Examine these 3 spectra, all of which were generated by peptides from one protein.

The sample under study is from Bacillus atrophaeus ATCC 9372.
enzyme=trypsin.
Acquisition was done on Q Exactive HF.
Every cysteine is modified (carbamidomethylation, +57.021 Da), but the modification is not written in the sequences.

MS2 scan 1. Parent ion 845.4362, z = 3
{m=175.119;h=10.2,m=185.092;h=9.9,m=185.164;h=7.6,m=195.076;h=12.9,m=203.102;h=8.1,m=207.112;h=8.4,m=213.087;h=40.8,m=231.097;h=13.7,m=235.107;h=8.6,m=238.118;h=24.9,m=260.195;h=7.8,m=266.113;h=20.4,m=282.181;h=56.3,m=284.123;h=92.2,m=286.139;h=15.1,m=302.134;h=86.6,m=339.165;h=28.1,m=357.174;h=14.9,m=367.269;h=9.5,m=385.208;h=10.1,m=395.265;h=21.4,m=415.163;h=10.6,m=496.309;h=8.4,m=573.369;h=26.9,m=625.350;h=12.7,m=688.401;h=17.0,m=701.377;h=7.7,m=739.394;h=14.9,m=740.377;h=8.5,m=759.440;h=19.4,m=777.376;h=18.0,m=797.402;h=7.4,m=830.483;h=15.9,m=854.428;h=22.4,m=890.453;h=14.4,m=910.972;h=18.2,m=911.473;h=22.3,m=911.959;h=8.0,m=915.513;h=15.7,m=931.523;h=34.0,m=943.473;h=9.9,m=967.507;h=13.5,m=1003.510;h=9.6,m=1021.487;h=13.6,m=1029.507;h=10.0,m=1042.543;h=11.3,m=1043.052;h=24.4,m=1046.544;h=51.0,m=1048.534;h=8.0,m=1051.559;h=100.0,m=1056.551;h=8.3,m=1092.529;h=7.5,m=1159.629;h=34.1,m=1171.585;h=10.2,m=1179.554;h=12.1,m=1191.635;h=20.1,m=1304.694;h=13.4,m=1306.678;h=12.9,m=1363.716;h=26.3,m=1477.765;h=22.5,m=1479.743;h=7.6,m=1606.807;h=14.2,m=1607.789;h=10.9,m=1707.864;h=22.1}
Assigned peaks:
260.195	y2
573.369	y5
688.401	y6
759.440	y7
830.483	y8
931.523	y9
1046.544	y10
1159.629	y11
1306.678	y12
1363.716	y13
1477.765	y14
739.394	y14++
1606.807	y15
1707.864	y16
854.428	y16++
910.972	y17++
967.507	y18++
1051.559	y20++
231.097	b2
302.134	b3
1171.585	b11
1029.507	y10-NH3
1042.543	y20-H2O++
1043.052	y20-NH3++
213.087	b2-H2O
284.123	b3-H2O
415.163	b4-H2O
203.102	a2
282.181	internal PAL
395.265	internal PALL
496.309	internal PALLT
625.350	internal PALLTE
911.473	y17++ isotope
Candidates, best first: {"ETAMPALLTENGFIDTAADANKLK": "firm"}

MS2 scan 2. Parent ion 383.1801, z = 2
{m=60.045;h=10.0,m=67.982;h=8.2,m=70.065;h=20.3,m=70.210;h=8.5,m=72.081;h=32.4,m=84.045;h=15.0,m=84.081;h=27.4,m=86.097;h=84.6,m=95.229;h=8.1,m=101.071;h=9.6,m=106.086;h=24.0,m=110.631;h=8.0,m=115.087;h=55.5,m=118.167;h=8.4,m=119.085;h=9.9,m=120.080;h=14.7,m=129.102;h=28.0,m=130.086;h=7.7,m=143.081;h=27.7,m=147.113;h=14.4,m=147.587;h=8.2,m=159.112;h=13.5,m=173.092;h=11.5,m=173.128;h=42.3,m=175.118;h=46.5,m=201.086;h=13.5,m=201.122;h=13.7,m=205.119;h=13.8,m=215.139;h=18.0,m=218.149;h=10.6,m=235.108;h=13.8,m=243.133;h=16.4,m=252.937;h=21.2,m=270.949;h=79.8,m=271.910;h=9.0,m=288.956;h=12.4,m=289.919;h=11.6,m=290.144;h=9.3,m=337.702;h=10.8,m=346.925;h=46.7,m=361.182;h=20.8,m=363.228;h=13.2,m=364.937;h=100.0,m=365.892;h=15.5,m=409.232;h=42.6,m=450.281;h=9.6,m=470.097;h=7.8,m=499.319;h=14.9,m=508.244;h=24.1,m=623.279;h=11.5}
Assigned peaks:
175.118	y1
290.144	y2
361.182	y3
508.244	y4
623.279	y5
143.081	b2
115.087	a2
120.080	immonium F
Candidates, best first: {"AADFADR": "firm"}

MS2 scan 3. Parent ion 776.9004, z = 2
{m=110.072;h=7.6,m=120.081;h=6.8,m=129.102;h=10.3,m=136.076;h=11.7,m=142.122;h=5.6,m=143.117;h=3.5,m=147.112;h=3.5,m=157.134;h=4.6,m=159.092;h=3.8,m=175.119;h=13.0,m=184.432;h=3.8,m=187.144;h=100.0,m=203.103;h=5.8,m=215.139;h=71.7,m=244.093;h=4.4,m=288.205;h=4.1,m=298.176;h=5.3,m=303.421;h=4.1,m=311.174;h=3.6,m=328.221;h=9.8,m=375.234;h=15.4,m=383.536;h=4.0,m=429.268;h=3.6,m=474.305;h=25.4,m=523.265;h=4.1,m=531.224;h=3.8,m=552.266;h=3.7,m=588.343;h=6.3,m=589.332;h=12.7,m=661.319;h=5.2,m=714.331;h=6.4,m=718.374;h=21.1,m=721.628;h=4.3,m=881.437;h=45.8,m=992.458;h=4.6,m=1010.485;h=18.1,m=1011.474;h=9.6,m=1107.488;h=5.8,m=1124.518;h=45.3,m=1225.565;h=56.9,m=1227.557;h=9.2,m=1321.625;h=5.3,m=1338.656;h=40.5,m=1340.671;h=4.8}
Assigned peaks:
175.119	y1
288.205	y2
375.234	y3
474.305	y4
589.332	y5
718.374	y6
881.437	y7
1010.485	y8
1124.518	y9
1225.565	y10
1338.656	y11
215.139	b2
328.221	b3
429.268	b4
992.458	y8-H2O
1107.488	y9-NH3
1321.625	y11-NH3
661.319	y11-NH3++
187.144	a2
244.093	internal NE
136.076	immonium Y
Candidates, best first: {"TILTNEYEDVSLR": "firm"}

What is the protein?
N-acetylmuramoyl-L-alanine amidase (BATR1942_06515, A0ABM5LWM4).

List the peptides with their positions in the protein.
TILTNEYEDVSLR (37-49), AADFADR (114-120), ETAMPALLTENGFIDTAADANKLK (132-155).

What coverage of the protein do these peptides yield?
That is 44 of 254 residues, so 17%.